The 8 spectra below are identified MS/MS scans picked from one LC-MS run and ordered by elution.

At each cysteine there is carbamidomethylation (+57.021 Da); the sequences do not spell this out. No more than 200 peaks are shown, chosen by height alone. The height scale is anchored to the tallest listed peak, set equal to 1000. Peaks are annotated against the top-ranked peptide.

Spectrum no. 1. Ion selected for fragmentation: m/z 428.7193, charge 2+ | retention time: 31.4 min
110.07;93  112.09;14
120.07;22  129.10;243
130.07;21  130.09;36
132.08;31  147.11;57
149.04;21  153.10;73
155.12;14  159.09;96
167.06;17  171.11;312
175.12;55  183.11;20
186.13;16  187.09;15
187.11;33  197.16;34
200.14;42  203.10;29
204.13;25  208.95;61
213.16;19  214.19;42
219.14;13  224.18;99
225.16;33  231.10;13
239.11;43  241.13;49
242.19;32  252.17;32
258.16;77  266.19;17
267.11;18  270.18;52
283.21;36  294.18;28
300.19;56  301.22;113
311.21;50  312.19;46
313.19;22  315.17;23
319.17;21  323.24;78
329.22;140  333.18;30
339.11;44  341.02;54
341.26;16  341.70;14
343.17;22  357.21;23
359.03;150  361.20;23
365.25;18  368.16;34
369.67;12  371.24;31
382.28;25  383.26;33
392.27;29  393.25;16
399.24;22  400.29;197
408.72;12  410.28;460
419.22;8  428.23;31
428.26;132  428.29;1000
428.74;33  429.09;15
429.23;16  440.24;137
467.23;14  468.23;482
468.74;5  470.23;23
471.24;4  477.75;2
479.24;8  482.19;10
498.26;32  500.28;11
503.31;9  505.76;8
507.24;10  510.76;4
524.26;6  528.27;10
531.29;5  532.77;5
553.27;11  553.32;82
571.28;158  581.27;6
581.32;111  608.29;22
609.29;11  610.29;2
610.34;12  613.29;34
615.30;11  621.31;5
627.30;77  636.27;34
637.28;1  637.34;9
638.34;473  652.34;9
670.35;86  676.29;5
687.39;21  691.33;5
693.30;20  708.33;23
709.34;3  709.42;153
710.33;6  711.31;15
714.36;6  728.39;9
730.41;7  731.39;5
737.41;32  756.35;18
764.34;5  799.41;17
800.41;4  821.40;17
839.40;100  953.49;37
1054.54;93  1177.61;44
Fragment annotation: 110.07 -> Imm-H | 129.10 -> y1-H2O | 130.09 -> y1-NH3 | 147.11 -> y1 | 159.09 -> Imm-W | 187.11 -> y2-NH3 | 204.13 -> y2 | 258.16 -> a2 | 315.17 -> y3-H2O | 333.18 -> y3 | 470.23 -> y4 | 471.24 -> y4 isotope | 524.26 -> b4 | 553.27 -> y5-H2O | 571.28 -> y5 | 652.34 -> y6-H2O | 670.35 -> y6 | 710.33 -> b6
Proposed peptide: WVTHEGK (confidence 90%)
Precursor error: +0.2 ppm | Matched intensity: 13% | Backbone bonds with an ion: 6 of 6

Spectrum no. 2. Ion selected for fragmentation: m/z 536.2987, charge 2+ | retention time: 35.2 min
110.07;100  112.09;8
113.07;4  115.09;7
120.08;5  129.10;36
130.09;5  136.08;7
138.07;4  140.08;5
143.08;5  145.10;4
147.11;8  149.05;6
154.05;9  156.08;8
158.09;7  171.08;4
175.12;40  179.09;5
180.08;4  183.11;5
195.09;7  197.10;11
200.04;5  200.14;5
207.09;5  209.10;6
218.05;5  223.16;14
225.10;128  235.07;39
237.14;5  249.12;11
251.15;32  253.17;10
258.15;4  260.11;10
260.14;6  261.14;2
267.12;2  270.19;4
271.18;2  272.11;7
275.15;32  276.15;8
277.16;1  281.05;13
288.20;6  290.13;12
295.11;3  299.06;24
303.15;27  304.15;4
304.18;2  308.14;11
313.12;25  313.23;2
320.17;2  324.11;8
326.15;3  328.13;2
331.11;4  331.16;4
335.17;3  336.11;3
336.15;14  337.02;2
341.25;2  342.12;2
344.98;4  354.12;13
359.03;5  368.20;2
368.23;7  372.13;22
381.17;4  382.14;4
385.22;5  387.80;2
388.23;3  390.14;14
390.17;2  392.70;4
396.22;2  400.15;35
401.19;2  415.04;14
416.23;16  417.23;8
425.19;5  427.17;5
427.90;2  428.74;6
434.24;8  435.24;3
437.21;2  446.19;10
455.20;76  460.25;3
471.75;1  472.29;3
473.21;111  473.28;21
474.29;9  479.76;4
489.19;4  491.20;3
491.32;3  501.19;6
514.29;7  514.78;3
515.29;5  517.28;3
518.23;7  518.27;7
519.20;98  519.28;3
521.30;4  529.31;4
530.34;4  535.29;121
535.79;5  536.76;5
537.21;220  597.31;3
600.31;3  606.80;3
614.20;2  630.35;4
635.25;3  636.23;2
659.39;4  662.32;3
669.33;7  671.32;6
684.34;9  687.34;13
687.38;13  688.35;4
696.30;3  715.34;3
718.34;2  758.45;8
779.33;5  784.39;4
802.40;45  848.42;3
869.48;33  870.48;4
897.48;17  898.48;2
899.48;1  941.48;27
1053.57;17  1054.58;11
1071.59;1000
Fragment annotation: 112.09 -> Imm-R-NH3 | 158.09 -> y1-NH3 | 175.12 -> y1 | 253.17 -> b2-NH3 | 270.19 -> b2 | 271.18 -> y2-NH3 | 288.20 -> y2 | 335.17 -> b7-H2O 2+ | 368.23 -> y3-NH3 | 385.22 -> b3 | 392.70 -> b8 2+ | 472.29 -> y4 | 479.76 -> y9 2+ | 529.31 -> y5 | 600.31 -> b6 | 669.33 -> b7-H2O | 687.34 -> b7 | 687.38 -> y7 | 688.35 -> b7 isotope | 784.39 -> b8 | 802.40 -> y8 | 869.48 -> a9 | 870.48 -> a9 isotope | 897.48 -> b9 | 898.48 -> b9 isotope | 899.48 -> b9 2nd isotope | 941.48 -> y9-NH3 | 1071.59 -> p
Proposed peptide: IRDGTGSPIR (confidence 90%)
Precursor error: -0.4 ppm | Matched intensity: 42% | Backbone bonds with an ion: 8 of 9

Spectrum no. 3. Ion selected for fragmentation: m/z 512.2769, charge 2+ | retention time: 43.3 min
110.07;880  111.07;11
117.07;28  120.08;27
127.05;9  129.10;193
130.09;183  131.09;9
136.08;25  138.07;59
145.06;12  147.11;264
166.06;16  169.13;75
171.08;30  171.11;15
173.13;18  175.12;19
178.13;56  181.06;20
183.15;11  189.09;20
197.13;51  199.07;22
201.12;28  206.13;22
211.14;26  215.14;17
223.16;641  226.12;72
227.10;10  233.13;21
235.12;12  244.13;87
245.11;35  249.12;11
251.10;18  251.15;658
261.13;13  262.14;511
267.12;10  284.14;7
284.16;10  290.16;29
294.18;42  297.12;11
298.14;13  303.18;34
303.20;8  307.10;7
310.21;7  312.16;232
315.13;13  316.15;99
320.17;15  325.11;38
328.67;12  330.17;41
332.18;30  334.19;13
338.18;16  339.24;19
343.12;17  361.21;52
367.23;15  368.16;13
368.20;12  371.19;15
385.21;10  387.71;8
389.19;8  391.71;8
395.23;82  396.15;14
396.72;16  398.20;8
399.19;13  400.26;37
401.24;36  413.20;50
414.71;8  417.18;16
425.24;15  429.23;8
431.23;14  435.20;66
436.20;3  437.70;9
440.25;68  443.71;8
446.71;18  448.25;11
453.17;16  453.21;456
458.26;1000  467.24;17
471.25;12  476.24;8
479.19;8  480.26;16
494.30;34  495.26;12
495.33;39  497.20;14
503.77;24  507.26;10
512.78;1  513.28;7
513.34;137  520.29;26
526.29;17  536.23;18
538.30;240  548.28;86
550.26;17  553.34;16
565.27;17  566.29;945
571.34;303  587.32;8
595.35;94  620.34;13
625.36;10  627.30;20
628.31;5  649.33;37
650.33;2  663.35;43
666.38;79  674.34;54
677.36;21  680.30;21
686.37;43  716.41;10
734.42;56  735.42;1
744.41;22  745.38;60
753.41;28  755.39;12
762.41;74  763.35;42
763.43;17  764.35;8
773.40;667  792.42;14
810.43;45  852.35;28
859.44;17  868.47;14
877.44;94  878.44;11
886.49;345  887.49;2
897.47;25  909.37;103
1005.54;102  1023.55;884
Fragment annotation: 110.07 -> Imm-H | 129.10 -> y1-H2O | 130.09 -> y1-NH3 | 131.09 -> y1-NH3 isotope | 147.11 -> y1 | 169.13 -> internal PV-CO | 173.13 -> internal LS-CO | 183.15 -> internal IP-CO | 197.13 -> internal PV | 201.12 -> internal LS | 211.14 -> internal IP | 223.16 -> a2 | 244.13 -> y2-H2O | 245.11 -> y2-NH3 | 251.15 -> b2 | 262.14 -> y2 | 298.14 -> internal LSD-H2O | 310.21 -> internal IPV | 312.16 -> internal PVD | 316.15 -> internal LSD | 320.17 -> b3-H2O | 332.18 -> b6 2+ | 338.18 -> b3 | 361.21 -> y3 | 413.20 -> internal SDIP | 425.24 -> internal DIPV | 429.23 -> internal LSDI | 435.20 -> b4-H2O | 436.20 -> b4-H2O isotope | 440.25 -> y4-H2O | 453.21 -> b4 | 458.26 -> y4 | 538.30 -> a5 | 548.28 -> b5-H2O | 553.34 -> y5-H2O | 566.29 -> b5 | 571.34 -> y5 | 663.35 -> b6 | 686.37 -> y6 | 734.42 -> a7 | 744.41 -> b7-H2O | 755.39 -> y7-H2O | 762.41 -> b7 | 773.40 -> y7 | 859.44 -> b8-H2O | 868.47 -> y8-H2O | 877.44 -> b8 | 878.44 -> b8 isotope | 886.49 -> y8 | 887.49 -> y8 isotope | 1023.55 -> p
Proposed peptide: HLSDIPVDK (confidence 99%)
Precursor error: -0.4 ppm | Matched intensity: 79% | Backbone bonds with an ion: 8 of 8
Probable second peptide in the scan: LGGDDFDQR, charge 2, m/z 511.73; its peaks: 171.11 -> b2 | 175.12 -> y1 | 303.18 -> y2 | 565.27 -> y4 | 680.30 -> y5 | 852.35 -> y7 | 909.37 -> y8

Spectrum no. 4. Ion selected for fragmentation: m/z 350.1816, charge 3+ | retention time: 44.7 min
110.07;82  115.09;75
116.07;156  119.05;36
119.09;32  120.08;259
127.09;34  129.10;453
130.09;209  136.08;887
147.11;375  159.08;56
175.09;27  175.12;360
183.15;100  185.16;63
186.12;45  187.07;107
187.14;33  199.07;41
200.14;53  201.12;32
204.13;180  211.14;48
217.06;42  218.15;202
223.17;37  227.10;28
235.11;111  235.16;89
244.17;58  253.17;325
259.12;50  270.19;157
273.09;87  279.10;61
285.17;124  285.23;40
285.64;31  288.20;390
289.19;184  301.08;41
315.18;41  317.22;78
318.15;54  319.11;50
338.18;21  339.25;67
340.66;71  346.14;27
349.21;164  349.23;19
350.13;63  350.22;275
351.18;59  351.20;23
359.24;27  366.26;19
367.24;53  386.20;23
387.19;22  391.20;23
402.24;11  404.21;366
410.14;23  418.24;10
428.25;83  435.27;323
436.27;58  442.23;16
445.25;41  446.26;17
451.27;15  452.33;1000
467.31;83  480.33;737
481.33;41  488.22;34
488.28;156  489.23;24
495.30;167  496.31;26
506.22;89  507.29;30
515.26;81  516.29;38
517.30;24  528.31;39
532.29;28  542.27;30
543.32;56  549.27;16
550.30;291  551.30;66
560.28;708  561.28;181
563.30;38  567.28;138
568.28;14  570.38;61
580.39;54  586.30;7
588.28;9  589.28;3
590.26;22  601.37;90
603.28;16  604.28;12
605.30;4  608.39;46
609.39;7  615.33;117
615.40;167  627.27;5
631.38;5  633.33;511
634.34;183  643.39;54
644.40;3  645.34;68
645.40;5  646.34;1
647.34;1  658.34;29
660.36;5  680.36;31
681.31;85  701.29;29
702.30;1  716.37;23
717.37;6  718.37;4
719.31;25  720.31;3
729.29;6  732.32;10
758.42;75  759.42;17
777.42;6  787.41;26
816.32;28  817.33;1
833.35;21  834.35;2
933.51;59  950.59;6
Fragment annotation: 120.08 -> Imm-F | 129.10 -> y1-H2O | 130.09 -> y1-NH3 | 147.11 -> y1 | 186.12 -> y2-H2O | 204.13 -> y2 | 235.11 -> a2 | 317.22 -> y3 | 391.20 -> b3 | 428.25 -> y4-H2O | 488.22 -> b4-H2O | 506.22 -> b4 | 543.32 -> y5 | 603.28 -> b5 | 604.28 -> b5 isotope | 658.34 -> y6 | 732.32 -> b6
Proposed peptide: DFKDPEIGK (confidence 90%)
Precursor error: -0.7 ppm | Matched intensity: 15% | Backbone bonds with an ion: 6 of 8

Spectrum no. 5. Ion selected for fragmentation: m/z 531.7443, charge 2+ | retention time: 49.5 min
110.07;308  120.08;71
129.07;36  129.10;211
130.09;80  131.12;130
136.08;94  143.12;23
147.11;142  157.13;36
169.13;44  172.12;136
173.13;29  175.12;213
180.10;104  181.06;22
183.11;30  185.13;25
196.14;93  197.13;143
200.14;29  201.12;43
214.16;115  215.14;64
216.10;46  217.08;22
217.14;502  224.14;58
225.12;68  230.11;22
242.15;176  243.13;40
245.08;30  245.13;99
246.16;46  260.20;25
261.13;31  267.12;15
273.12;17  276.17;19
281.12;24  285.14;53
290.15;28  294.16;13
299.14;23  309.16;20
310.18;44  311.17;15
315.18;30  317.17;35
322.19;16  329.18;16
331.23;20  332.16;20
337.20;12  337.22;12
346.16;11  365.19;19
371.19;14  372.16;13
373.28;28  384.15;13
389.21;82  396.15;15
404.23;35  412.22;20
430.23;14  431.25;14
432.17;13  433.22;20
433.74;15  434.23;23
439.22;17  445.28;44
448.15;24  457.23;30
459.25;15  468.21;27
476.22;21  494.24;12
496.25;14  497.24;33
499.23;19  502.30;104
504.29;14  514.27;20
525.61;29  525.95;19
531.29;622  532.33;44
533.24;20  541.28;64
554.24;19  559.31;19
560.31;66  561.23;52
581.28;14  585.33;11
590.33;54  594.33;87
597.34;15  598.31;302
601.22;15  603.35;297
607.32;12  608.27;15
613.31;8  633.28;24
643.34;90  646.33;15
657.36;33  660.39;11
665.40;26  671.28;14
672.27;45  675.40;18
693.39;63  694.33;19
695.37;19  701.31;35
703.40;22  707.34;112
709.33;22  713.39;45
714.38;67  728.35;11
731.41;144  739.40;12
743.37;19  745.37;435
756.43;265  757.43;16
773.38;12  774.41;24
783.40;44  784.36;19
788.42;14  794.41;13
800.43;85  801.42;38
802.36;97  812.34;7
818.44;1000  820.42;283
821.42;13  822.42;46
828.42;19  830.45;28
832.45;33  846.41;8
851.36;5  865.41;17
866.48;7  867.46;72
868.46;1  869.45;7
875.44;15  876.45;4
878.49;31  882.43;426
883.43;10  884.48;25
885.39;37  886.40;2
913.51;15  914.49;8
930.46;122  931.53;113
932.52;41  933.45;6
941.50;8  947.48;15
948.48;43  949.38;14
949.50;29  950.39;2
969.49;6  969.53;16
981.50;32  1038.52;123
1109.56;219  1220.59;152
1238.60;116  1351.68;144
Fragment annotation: 120.08 -> Imm-F | 129.10 -> y1-H2O | 130.09 -> y1-NH3 | 136.08 -> Imm-Y | 147.11 -> y1 | 197.13 -> b2-CH4SO | 261.13 -> b2 | 310.18 -> y2 | 439.22 -> y3 | 554.24 -> y4 | 701.31 -> y5 | 784.36 -> y6-H2O | 802.36 -> y6
Proposed peptide: LM(ox)TFDEYK (confidence 90%)
Precursor error: +0.1 ppm | Matched intensity: 9% | Backbone bonds with an ion: 6 of 7
Probable second peptide in the scan: MLSQTIVDR, charge 2, m/z 531.78; its peaks: 175.12 -> y1 | 245.13 -> b2 | 290.15 -> y2 | 332.16 -> b3 | 389.21 -> y3 | 502.30 -> y4 | 603.35 -> y5 | 731.41 -> y6 | 818.44 -> y7

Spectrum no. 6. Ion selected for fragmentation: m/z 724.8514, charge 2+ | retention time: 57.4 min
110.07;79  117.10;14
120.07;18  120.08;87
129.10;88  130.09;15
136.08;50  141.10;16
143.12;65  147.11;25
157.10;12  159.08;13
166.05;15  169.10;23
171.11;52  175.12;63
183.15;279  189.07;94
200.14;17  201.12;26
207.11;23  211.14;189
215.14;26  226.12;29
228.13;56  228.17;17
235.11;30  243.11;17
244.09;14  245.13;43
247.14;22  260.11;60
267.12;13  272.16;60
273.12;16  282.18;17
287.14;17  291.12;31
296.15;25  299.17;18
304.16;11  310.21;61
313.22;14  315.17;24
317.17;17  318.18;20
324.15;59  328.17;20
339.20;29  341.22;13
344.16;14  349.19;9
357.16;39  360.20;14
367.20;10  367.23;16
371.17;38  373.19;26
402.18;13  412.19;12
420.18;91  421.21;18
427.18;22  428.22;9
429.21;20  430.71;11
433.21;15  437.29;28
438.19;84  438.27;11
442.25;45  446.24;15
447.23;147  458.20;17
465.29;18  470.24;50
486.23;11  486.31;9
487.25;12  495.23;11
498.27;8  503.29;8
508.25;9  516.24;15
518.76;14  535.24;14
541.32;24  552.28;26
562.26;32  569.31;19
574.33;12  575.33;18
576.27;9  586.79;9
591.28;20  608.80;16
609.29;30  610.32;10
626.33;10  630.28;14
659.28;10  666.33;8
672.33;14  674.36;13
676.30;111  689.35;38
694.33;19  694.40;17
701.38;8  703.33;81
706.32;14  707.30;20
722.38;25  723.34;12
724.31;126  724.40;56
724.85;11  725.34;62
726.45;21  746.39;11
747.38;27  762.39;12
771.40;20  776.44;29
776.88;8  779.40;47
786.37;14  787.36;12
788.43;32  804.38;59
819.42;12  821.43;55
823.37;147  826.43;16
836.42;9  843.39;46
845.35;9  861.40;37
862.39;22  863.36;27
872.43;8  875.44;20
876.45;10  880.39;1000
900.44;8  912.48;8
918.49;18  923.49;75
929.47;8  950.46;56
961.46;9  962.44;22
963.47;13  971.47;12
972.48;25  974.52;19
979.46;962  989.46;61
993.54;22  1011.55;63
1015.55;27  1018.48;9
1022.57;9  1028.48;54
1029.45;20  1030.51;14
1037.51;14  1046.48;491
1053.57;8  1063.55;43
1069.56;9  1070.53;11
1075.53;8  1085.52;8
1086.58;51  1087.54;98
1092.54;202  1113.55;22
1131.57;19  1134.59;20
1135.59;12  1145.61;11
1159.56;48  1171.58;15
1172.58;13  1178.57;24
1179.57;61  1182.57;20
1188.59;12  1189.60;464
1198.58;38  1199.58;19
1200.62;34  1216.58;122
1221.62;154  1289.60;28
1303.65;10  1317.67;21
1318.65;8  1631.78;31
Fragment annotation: 120.08 -> Imm-F | 129.10 -> internal VG-CO | 141.10 -> internal AP-CO | 157.10 -> internal VG | 169.10 -> internal AP | 175.12 -> y1 | 183.15 -> internal PI-CO | 189.07 -> b2 | 211.14 -> internal PI | 226.12 -> internal GAP | 260.11 -> b3 | 282.18 -> internal API | 310.21 -> internal PIV | 339.20 -> internal GAPI | 357.16 -> b4 | 360.20 -> y4 | 367.23 -> internal PIVG | 412.19 -> y8 2+ | 442.25 -> a5 | 447.23 -> y5 | 470.24 -> b5 | 541.32 -> a6 | 562.26 -> y6 | 569.31 -> b6 | 586.79 -> y12-NH3 2+ | 626.33 -> b7 | 659.28 -> y7-NH3 | 676.30 -> y7 | 724.85 -> p 2+ | 823.37 -> y8 | 863.36 -> y9-NH3 | 880.39 -> y9 | 962.44 -> y10-NH3 | 979.46 -> y10 | 1092.54 -> y11 | 1171.58 -> y12-H2O | 1172.58 -> y12-H2O isotope | 1189.60 -> y12
Proposed peptide: MGAPIVGFNDSGGAR (confidence 99%)
Precursor error: +0.3 ppm | Matched intensity: 48% | Backbone bonds with an ion: 11 of 14

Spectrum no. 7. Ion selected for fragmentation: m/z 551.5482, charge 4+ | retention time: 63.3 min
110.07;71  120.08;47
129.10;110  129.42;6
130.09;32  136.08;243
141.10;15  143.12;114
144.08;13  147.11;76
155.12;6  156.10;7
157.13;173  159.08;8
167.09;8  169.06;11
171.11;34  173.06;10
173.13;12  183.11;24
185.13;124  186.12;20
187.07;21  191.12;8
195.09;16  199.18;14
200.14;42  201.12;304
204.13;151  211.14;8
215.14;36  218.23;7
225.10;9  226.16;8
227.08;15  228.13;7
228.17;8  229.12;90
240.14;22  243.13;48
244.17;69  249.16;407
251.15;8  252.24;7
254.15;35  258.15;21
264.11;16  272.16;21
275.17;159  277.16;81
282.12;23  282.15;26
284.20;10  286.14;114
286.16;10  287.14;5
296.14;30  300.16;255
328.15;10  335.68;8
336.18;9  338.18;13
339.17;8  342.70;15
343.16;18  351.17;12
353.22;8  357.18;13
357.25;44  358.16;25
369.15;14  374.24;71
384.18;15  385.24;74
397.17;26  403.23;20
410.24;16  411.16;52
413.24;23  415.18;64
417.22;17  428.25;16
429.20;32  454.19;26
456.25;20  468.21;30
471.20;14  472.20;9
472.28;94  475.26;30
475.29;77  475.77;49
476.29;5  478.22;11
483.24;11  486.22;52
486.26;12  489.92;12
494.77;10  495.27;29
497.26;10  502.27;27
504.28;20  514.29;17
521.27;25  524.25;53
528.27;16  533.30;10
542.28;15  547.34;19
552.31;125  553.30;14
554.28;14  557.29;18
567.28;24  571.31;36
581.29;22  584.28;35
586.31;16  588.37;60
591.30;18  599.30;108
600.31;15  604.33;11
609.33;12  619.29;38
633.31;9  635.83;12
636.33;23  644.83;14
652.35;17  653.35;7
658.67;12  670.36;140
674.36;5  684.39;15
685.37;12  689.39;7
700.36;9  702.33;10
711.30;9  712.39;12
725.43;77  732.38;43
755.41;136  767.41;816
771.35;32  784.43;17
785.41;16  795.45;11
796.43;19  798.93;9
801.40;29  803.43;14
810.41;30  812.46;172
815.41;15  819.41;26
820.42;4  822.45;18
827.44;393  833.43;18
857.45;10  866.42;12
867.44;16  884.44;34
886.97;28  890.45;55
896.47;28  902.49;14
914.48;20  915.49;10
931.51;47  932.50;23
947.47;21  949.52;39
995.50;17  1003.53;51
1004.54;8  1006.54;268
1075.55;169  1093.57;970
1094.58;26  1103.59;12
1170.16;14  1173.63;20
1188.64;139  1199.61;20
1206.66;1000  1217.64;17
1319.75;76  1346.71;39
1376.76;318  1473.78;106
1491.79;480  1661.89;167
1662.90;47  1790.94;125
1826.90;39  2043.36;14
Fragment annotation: 110.07 -> Imm-H | 129.10 -> y1-H2O | 130.09 -> y1-NH3 | 143.12 -> internal GI-CO | 147.11 -> y1 | 157.13 -> a2 | 159.08 -> internal AD-CO | 167.09 -> internal GH-CO | 171.11 -> internal GI | 173.06 -> internal DG | 173.13 -> internal IS-CO | 183.11 -> internal IS-H2O | 185.13 -> b2 | 186.12 -> y2-H2O | 187.07 -> internal AD | 195.09 -> internal GH | 201.12 -> internal IS | 204.13 -> y2 | 215.14 -> internal LT | 225.10 -> internal HS | 228.13 -> internal VAG | 229.12 -> internal DI | 243.13 -> internal IE | 251.15 -> internal HL | 258.15 -> y3-NH3 | 264.11 -> internal SGH-H2O | 272.16 -> a3 | 275.17 -> y3 | 282.12 -> internal SGH | 282.15 -> b3-H2O | 284.20 -> internal GII | 286.14 -> internal GID | 287.14 -> internal GID isotope | 300.16 -> b3 | 336.18 -> y10 3+ | 338.18 -> internal SHL | 343.16 -> internal GIDG | 358.16 -> internal DIE | 369.15 -> internal SGHS | 374.24 -> y4 | 385.24 -> a4 | 413.24 -> b4 | 415.18 -> internal DIEG | 429.20 -> internal ADIE | 475.26 -> y9 2+ | 475.29 -> y5 | 476.29 -> y5 isotope | 494.77 -> y10-H2O 2+ | 495.27 -> y10-NH3 2+ | 514.29 -> a5 | 542.28 -> b5 | 571.31 -> a6 | 581.29 -> b6-H2O | 588.37 -> y6 | 599.30 -> b6 | 684.39 -> a7 | 712.39 -> b7 | 725.43 -> y7 | 812.46 -> y8 | 822.45 -> y17-H2O 2+ | 866.42 -> b9-H2O | 884.44 -> b9 | 886.97 -> y18-H2O 2+ | 931.51 -> y9-H2O | 949.52 -> y9 | 1006.54 -> y10 | 1075.55 -> y11-H2O | 1093.57 -> y11 | 1094.58 -> y11 isotope | 1188.64 -> y12-H2O | 1206.66 -> y12 | 1319.75 -> y13 | 1376.76 -> y14 | 1473.78 -> y15-H2O | 1491.79 -> y15 | 1661.89 -> y17 | 1662.90 -> y17 isotope | 1790.94 -> y18
Proposed peptide: LADIEGIDGIISGHSHLTVAGK (confidence 99%)
Precursor error: -0.3 ppm | Matched intensity: 61% | Backbone bonds with an ion: 20 of 21

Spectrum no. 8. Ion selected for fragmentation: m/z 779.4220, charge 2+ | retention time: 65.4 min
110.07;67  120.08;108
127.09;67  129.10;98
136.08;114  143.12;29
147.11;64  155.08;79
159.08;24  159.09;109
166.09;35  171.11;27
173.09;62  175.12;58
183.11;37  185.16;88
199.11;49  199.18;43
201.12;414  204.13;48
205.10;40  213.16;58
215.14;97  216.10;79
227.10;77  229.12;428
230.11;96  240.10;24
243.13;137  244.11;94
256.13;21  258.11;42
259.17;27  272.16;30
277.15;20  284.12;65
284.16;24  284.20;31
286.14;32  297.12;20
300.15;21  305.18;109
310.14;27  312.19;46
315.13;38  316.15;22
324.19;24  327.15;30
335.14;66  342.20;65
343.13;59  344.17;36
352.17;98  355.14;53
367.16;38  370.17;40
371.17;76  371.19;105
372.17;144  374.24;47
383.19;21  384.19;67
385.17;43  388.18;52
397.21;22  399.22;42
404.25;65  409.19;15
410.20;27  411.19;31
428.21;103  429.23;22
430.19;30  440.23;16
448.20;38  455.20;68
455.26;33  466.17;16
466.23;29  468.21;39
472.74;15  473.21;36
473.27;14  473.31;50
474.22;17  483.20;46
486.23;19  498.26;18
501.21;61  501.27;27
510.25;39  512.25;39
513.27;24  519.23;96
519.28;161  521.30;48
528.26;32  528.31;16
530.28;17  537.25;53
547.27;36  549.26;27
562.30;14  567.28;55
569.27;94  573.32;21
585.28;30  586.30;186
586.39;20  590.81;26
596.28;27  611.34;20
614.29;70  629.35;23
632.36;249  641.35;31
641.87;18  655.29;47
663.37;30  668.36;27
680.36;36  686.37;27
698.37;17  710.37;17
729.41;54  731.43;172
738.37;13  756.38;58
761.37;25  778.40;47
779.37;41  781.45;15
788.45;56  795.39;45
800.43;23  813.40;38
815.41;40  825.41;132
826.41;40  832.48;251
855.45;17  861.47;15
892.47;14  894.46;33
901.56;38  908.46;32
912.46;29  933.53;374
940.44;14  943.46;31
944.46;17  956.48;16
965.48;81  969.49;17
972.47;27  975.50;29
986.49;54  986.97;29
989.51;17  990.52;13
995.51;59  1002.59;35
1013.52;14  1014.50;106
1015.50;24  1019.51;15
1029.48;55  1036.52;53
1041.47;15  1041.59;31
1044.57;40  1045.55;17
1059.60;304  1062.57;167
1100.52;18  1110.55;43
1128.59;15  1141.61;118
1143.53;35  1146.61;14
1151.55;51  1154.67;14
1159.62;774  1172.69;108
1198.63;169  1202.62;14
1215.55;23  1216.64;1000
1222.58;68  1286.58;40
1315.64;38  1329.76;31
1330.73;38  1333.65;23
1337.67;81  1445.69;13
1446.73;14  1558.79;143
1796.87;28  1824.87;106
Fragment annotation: 127.09 -> internal GP-CO | 129.10 -> y1-H2O | 143.12 -> internal IG-CO | 147.11 -> y1 | 155.08 -> internal GP | 159.08 -> internal TG | 171.11 -> internal IG | 185.16 -> internal VI-CO | 199.11 -> internal PE-CO | 201.12 -> a2 | 204.13 -> y2 | 213.16 -> internal VI | 227.10 -> internal PE | 229.12 -> b2 | 284.12 -> internal GPE | 284.20 -> internal LIG | 305.18 -> y3 | 316.15 -> internal DVT | 324.19 -> b3-H2O | 342.20 -> b3 | 385.17 -> internal GPET | 397.21 -> internal IGPE | 399.22 -> b4 | 404.25 -> y4 | 429.23 -> internal TVID | 501.27 -> y5-H2O | 519.28 -> y5 | 632.36 -> y6 | 641.35 -> internal PETTVI | 731.43 -> y7 | 832.48 -> y8 | 933.53 -> y9 | 1044.57 -> y10-H2O | 1062.57 -> y10 | 1141.61 -> y11-H2O | 1159.62 -> y11 | 1198.63 -> y12-H2O | 1216.64 -> y12
Proposed peptide: DLIGPETTVIDVTGK (confidence 99%)
Precursor error: -0.2 ppm | Matched intensity: 43% | Backbone bonds with an ion: 13 of 14
Probable second peptide in the scan: ILDDLETQVSDLAK, charge 2, m/z 780.41; its peaks: 861.47 -> y8 | 990.52 -> y9 | 1333.65 -> y12 | 1446.73 -> y13

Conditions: Peptides were generated by digestion with trypsin. Spectrometer: Orbitrap Exploris 480.